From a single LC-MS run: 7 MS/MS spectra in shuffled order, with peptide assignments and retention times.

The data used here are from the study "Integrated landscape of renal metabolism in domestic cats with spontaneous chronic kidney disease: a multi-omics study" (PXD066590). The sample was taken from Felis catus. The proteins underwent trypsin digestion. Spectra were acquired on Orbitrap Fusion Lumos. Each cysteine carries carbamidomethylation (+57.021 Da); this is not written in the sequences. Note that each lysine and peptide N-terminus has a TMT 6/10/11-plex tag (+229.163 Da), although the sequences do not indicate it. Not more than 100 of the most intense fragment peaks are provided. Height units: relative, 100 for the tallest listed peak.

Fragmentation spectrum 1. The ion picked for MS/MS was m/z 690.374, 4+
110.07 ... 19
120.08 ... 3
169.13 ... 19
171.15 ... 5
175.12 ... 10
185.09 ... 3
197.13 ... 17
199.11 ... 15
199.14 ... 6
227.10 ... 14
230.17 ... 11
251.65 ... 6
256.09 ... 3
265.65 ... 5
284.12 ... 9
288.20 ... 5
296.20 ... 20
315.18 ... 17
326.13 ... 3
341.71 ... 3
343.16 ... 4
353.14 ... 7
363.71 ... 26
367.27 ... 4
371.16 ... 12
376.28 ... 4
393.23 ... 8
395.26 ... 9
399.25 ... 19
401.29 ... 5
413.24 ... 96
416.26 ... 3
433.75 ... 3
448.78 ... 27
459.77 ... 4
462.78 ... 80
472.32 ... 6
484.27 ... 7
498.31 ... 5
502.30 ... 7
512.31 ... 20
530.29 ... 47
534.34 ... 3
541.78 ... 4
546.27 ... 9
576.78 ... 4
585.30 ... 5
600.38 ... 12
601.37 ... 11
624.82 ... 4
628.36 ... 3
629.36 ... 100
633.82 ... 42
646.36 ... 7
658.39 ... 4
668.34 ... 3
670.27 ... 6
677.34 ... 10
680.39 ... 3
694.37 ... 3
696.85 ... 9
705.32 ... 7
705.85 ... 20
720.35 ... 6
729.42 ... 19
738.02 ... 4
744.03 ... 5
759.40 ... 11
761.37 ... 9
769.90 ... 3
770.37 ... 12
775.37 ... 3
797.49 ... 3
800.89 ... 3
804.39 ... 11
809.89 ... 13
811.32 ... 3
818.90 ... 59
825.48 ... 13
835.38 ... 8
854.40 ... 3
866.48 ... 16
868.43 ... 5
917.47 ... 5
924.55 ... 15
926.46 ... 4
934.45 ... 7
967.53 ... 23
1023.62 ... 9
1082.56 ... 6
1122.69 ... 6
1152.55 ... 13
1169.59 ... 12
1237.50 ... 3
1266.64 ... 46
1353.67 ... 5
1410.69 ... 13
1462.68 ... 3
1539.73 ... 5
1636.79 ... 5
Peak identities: 175.12 (y1), 288.20 (y2), 401.29 (y3), 472.32 (y4), 600.38 (y5), 729.42 (y6), 866.48 (y7), 433.75 (y7 2+), 967.53 (y8), 484.27 (y8 2+), 1082.56 (y9), 541.78 (y9 2+), 1169.59 (y10), 585.30 (y10 2+), 1266.64 (y11), 633.82 (y11 2+), 1353.67 (y12), 677.34 (y12 2+), 1410.69 (y13), 705.85 (y13 2+), 1539.73 (y14), 770.37 (y14 2+), 1636.79 (y15), 818.90 (y15 2+), 546.27 (y15 3+), 868.43 (y16 2+), 393.23 (b1), 530.29 (b2), 265.65 (b2 2+), 629.36 (b3), 315.18 (b3 2+), 363.71 (b4 2+), 825.48 (b5), 413.24 (b5 2+), 924.55 (b6), 462.78 (b6 2+), 1023.62 (b7), 512.31 (b7 2+), 1122.69 (b8), 1152.55 (y10-NH3), 576.78 (y10-NH3 2+), 624.82 (y11-H2O 2+), 668.34 (y12-H2O 2+), 696.85 (y13-H2O 2+), 761.37 (y14-H2O 2+), 809.89 (y15-H2O 2+), 502.30 (a2), 601.37 (a3), 797.49 (a5), 169.13 (VP-CO internal), 171.15 (VV-CO internal), 185.09 (SP internal), 197.13 (VP internal), 199.11 (PE-CO internal), 199.14 (VV internal), 227.10 (PE internal), 284.12 (PEG internal), 296.20 (VPV internal), 371.16 (PEGS internal), 395.26 (VPVV internal), 110.07 (Imm-H), 230.17 (whole tag)
Possible sequences:
  YHVPVVVVPEGSPSDTHEQAILR | 0.99
Apparently also in the isolation window: AHEILPDLVCCSAK (3+, m/z 691.04): 376.28 (y1), 534.34 (y3), 680.39 (b4), 694.37 (y4), 854.40 (y5)
tR = 95.6 min

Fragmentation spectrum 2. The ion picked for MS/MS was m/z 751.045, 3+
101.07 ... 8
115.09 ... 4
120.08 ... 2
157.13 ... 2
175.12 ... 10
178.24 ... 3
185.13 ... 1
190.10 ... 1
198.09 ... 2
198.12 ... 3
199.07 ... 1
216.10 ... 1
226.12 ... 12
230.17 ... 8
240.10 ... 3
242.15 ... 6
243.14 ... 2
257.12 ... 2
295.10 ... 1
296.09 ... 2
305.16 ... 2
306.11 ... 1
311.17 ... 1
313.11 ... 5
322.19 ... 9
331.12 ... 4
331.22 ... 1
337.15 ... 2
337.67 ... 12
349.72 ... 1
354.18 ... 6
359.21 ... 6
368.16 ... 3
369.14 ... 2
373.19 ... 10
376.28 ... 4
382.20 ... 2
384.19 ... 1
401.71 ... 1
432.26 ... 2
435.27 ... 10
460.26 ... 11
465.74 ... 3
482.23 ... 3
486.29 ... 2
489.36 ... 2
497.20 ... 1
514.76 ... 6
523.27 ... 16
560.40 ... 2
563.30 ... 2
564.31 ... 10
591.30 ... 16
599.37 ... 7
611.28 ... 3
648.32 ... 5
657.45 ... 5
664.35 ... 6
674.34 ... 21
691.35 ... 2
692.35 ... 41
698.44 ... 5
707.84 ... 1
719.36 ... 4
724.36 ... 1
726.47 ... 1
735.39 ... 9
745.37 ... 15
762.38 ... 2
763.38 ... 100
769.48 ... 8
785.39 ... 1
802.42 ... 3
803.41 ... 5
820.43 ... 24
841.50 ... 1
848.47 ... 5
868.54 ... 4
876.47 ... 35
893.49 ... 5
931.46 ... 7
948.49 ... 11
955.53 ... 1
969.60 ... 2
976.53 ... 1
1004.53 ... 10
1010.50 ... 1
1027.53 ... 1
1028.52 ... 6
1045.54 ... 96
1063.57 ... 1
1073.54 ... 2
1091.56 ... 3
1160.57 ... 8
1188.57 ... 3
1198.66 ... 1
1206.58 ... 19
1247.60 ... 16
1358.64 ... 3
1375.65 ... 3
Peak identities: 175.12 (y1), 322.19 (y2), 435.27 (y3), 564.31 (y4), 820.43 (y6), 948.49 (y7), 1045.54 (y8), 523.27 (y8 2+), 1160.57 (y9), 1247.60 (y10), 1375.65 (y11), 359.21 (b1), 460.26 (b2), 591.30 (b3), 692.35 (b4), 763.38 (b5), 876.47 (b6), 1004.53 (b7), 1091.56 (b8), 1206.58 (b9), 305.16 (y2-NH3), 802.42 (y6-H2O), 803.41 (y6-NH3), 401.71 (y6-H2O 2+), 931.46 (y7-NH3), 465.74 (y7-H2O 2+), 1027.53 (y8-H2O), 1028.52 (y8-NH3), 514.76 (y8-NH3 2+), 1358.64 (y11-NH3), 674.34 (b4-H2O), 1073.54 (b8-H2O), 1188.57 (b9-H2O), 331.22 (a1), 432.26 (a2), 563.30 (a3), 664.35 (a4), 735.39 (a5), 848.47 (a6), 976.53 (a7), 1063.57 (a8), 745.37 (p-NH3 3+), 157.13 (AL-CO internal), 185.13 (AL internal), 198.09 (QS-H2O internal), 198.12 (PQ-CO internal), 216.10 (QS internal), 226.12 (PQ internal), 242.15 (LQ internal), 257.12 (QQ internal), 313.11 (QSD-H2O internal), 331.12 (QSD internal), 354.18 (PQQ internal), 482.23 (PQQQ internal), 611.28 (PQQQE internal), 724.36 (PQQQEL internal), 101.07 (Imm-Q), 120.08 (Imm-F), 230.17 (whole tag)
Possible sequences:
  ETMTALQSDPQQQELFR | 0.99
tR = 111.0 min

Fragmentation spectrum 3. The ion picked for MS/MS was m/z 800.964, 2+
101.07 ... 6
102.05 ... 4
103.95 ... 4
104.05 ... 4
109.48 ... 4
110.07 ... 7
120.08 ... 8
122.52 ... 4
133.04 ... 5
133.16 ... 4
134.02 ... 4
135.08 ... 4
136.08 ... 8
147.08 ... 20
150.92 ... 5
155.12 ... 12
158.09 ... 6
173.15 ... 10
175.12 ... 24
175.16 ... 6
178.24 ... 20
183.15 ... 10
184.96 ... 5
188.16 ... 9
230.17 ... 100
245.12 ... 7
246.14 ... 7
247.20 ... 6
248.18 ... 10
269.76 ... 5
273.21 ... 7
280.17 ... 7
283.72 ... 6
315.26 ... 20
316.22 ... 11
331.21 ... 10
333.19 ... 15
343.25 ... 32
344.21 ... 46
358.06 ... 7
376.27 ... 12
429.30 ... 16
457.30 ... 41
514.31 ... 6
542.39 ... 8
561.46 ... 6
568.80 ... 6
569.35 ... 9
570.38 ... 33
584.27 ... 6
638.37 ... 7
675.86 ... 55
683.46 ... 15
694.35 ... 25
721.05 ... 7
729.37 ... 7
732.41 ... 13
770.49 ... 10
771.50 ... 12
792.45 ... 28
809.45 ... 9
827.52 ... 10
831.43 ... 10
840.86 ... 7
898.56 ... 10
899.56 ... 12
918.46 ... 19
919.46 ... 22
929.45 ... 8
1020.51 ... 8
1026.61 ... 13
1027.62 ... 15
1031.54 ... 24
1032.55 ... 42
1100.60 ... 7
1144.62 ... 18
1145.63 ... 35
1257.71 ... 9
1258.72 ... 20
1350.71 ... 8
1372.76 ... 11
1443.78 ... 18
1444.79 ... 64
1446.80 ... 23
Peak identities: 175.12 (y1), 333.19 (y3), 831.43 (y8), 918.46 (y9), 1031.54 (y10), 1144.62 (y11), 1257.71 (y12), 344.21 (b1), 457.30 (b2), 570.38 (b3), 683.46 (b4), 770.49 (b5), 827.52 (b6), 898.56 (b7), 1026.61 (b8), 158.09 (y1-NH3), 245.12 (y2-NH3), 316.22 (a1), 429.30 (a2), 542.39 (a3), 792.45 (p-NH3 2+), 101.07 (Imm-Q), 102.05 (Imm-E), 230.17 (whole tag), 1027.62 (b8 isotope)
Possible sequences:
  NLLLSGAQLEASR | 0.99
tR = 109.8 min

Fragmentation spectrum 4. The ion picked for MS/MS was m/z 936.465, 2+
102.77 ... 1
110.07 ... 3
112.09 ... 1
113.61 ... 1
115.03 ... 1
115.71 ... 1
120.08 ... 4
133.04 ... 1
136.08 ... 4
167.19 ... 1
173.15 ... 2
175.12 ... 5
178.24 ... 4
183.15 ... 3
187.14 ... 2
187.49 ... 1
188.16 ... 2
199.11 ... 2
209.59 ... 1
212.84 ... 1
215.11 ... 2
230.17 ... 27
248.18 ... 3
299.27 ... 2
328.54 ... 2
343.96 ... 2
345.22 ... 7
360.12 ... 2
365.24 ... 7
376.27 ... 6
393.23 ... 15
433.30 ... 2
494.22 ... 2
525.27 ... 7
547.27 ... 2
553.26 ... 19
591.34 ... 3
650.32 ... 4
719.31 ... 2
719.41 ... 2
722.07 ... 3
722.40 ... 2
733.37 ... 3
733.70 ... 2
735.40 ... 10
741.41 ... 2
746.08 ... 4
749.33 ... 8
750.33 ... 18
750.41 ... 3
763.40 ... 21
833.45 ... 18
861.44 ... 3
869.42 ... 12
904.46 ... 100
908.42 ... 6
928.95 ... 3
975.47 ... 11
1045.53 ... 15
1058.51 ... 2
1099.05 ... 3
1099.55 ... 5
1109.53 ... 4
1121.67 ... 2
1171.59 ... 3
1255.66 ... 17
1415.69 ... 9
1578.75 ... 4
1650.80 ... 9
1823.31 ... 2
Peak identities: 175.12 (y1), 345.22 (y3), 750.41 (y6), 1109.53 (y9), 393.23 (b1), 553.26 (b2), 650.32 (b3), 763.40 (b4), 975.47 (b6), 215.11 (y2-NH3), 833.45 (y7-CH4SO), 1045.53 (y9-CH4SO), 1255.66 (y11-CH4SO), 1415.69 (y12-CH4SO), 1058.51 (b7-CH4SO), 1171.59 (b8-CH4SO), 365.24 (a1), 525.27 (a2), 735.40 (a4), 904.46 (p-CH4SO 2+), 360.12 (PDM(+15.99) internal), 112.09 (Imm-R-NH3), 133.04 (Imm-C(cam)), 136.08 (Imm-Y), 230.17 (whole tag)
Possible sequences:
  YCPIPDM(+15.99)LYELGR | 0.99
tR = 132.8 min

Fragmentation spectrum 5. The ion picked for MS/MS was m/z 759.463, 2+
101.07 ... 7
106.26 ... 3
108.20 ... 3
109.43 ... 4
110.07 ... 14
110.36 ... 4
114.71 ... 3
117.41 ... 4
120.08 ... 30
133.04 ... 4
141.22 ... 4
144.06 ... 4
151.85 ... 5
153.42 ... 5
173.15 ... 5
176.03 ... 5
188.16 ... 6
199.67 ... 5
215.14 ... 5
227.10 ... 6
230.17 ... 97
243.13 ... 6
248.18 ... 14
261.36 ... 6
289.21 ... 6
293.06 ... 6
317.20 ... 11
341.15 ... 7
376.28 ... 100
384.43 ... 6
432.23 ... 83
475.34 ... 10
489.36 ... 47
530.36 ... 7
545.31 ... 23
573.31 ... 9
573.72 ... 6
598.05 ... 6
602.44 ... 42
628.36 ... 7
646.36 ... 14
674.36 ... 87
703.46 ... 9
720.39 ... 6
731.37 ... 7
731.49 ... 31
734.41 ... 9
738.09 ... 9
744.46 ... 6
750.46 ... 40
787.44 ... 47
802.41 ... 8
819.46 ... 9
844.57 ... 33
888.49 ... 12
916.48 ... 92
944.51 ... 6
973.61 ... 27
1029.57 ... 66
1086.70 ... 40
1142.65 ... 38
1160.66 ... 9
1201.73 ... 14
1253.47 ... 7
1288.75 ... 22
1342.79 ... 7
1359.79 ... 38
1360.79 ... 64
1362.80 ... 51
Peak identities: 376.28 (y1), 489.36 (y2), 602.44 (y3), 731.49 (y4), 844.57 (y5), 973.61 (y6), 1086.70 (y7), 1201.73 (y8), 317.20 (b1), 432.23 (b2), 545.31 (b3), 674.36 (b4), 787.44 (b5), 916.48 (b6), 1029.57 (b7), 1142.65 (b8), 289.21 (a1), 646.36 (a4), 888.49 (a6), 750.46 (p-H2O 2+), 215.14 (LE-CO internal), 243.13 (LE internal), 230.17 (whole tag)
Possible sequences:
  SDLEIELLK | 0.99
tR = 133.4 min

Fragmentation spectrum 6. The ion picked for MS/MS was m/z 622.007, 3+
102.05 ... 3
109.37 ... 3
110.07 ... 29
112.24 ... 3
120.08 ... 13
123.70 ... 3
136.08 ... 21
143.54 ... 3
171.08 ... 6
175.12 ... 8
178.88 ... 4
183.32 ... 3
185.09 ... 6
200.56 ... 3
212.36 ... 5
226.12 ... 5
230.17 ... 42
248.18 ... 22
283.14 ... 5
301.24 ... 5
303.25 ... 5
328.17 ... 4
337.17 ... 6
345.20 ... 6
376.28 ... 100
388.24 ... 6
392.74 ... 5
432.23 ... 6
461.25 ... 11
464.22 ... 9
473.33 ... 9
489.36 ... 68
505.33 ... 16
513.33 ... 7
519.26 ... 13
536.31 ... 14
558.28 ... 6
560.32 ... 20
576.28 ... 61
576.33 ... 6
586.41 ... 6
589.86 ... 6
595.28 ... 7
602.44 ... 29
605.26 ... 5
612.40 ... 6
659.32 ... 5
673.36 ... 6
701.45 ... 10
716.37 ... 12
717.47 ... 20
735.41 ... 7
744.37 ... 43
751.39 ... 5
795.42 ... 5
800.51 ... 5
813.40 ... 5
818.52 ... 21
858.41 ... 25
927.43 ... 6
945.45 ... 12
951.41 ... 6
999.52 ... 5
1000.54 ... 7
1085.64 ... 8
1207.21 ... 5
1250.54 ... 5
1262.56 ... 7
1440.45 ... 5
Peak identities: 376.28 (y1), 489.36 (y2), 602.44 (y3), 717.47 (y4), 818.52 (y5), 345.20 (b1), 432.23 (b2), 519.26 (b3), 576.28 (b4), 744.37 (b6), 858.41 (b7), 945.45 (b8), 1262.56 (b11), 800.51 (y5-H2O), 558.28 (b4-H2O), 927.43 (b8-H2O), 716.37 (a6), 226.12 (GPA internal), 283.14 (PAN internal), 230.17 (whole tag)
Possible sequences:
  DSSGPANSTTDLLK | 0.99
tR = 70.6 min

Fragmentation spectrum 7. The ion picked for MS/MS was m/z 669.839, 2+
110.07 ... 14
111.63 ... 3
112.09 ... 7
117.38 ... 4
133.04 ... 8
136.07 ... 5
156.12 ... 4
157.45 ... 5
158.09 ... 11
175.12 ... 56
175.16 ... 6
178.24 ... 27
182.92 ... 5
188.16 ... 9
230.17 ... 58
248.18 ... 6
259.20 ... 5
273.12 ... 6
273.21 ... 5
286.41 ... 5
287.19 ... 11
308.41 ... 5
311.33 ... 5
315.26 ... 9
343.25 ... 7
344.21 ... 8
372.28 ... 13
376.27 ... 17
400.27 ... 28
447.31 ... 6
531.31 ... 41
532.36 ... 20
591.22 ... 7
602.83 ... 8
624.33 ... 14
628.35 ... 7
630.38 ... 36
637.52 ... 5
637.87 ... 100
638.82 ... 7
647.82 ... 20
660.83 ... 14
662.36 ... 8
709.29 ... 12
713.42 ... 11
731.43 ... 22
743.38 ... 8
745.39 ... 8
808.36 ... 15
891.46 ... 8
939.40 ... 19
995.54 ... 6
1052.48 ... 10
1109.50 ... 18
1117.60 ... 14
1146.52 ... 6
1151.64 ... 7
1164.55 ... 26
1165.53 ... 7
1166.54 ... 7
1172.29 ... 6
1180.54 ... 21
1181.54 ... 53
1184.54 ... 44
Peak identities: 175.12 (y1), 709.29 (y6), 808.36 (y7), 939.40 (y8), 1052.48 (y9), 287.19 (b1), 400.27 (b2), 531.31 (b3), 630.38 (b4), 731.43 (b5), 891.46 (b6), 1164.55 (b9), 158.09 (y1-NH3), 273.12 (y2-NH3), 591.22 (y5-NH3), 713.42 (b5-H2O), 259.20 (a1), 372.28 (a2), 660.83 (p-H2O 2+), 112.09 (Imm-R-NH3), 133.04 (Imm-C(cam)), 230.17 (whole tag)
Possible sequences:
  GLMVTCGTDR | 0.99
tR = 41.5 min